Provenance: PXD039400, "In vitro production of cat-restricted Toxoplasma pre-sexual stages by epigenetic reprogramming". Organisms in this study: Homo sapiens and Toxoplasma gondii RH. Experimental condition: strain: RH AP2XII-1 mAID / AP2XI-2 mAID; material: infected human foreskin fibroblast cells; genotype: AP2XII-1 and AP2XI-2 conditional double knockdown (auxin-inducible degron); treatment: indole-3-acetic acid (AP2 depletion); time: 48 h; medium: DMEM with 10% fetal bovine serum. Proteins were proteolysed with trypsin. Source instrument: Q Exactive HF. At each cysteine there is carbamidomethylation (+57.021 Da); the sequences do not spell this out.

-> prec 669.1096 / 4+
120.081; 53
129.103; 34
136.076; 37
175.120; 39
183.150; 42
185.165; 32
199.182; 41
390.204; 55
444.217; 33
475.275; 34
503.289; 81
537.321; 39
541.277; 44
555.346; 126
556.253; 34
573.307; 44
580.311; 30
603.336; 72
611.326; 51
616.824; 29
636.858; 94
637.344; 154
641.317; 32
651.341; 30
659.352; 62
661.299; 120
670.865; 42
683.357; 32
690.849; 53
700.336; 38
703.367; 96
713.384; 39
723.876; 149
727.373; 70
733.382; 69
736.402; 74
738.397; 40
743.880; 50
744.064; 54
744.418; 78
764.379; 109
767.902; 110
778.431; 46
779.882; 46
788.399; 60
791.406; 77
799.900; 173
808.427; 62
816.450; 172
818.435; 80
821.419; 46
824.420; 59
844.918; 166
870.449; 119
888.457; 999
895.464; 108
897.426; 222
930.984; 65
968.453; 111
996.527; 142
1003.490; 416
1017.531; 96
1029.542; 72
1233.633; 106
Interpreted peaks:
120.081,imm F
175.120,y1
199.182,a2
390.204,LEF internal
475.275,y4
503.289,b4
580.311,y21^4+
603.336,y5
616.824,y11^2+
723.876,y13^2+
791.406,y7
870.449,y8-H2O
888.457,y8
1003.490,y9
1029.542,y19^2+
Rank 1: ILEFLPTATLQDVTKDPSTQNSVR (very likely)
Explained intensity: 38% | Cleavages seen: 11 of 23 | Organism: Toxoplasma gondii | Order taken from the database: I1-E3, P6-Q11, D12-V13, T14-K15, S18-T19, N21-V23